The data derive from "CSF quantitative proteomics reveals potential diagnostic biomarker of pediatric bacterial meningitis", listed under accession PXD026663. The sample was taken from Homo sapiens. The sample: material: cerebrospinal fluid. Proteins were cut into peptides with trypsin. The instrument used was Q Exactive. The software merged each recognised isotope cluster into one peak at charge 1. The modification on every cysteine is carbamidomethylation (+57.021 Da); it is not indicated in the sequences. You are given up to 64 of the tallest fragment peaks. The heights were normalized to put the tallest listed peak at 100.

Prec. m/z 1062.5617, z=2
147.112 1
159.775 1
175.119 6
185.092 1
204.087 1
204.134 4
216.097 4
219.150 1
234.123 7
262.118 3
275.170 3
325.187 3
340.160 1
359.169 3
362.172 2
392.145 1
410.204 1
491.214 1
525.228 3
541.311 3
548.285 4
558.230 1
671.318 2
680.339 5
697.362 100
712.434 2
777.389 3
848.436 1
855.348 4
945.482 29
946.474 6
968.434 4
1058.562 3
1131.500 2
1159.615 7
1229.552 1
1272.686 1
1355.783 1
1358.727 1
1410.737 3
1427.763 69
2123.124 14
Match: RAALEGFLAALQADPPQAER
Posterior probability: 0.60
Measured neutral mass: 2123.109 Da
Labelled peaks:
175.119: y1
541.311: b5
680.339: y6-17
697.362: y6
848.436: y16-17^2+
1410.737: b14-17
1427.763: b14